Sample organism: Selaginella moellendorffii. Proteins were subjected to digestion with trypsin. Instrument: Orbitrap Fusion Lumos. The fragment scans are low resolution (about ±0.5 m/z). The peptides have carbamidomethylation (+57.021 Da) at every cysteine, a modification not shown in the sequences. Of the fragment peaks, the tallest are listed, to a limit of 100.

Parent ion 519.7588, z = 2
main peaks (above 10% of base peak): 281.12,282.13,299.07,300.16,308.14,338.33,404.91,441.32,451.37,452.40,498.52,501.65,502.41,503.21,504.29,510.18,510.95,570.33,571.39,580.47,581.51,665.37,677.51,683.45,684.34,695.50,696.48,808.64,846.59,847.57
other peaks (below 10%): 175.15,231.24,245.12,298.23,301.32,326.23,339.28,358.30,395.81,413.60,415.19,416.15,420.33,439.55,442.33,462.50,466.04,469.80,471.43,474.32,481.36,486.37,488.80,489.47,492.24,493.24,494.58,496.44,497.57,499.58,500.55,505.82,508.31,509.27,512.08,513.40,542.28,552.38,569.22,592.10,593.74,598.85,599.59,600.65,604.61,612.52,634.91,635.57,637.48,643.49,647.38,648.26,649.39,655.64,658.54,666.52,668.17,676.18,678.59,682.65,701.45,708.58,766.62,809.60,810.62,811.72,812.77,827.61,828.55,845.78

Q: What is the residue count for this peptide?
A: It contains 8 residues.

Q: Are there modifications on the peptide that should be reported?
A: Nope.

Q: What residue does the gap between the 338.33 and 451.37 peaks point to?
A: The residue matching the gap of 113.04 is leucine or isoleucine (L/I), residue mass 113.08.

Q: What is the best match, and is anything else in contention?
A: ETIDELYR
Est. probability: 99%

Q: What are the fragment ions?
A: 231.24 b(2)+, 326.23 b(3)-H2O+, 338.33 y(2)+, 404.91 y(6)++, 441.32 b(4)-H2O+, 442.33 b(4)-H2O+ 13C, 451.37 y(3)+, 452.40 y(3)+ 13C, 510.95 p-H2O++, 570.33 b(5)-H2O+, 571.39 b(5)-H2O+ 13C, 580.47 y(4)+, 581.51 y(4)+ 13C, 677.51 y(5)-H2O+, 678.59 y(5)-H2O+ 13C, 683.45 b(6)-H2O+, 684.34 b(6)-H2O+ 13C, 695.50 y(5)+, 696.48 y(5)+ 13C, 701.45 b(6)+, 808.64 y(6)+, 809.60 y(6)+ 13C, 846.59 b(7)-H2O+, 847.57 b(7)-H2O+ 13C

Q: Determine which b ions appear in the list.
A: b2 and b6.

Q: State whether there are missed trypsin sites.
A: No missed sites.

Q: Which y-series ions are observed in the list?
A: y2, y3, y4, y5 and y6.

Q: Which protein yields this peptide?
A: Long-chain-fatty-acid--CoA ligase (SELMODRAFT_442966, D8RXJ0), residues 646 to 653.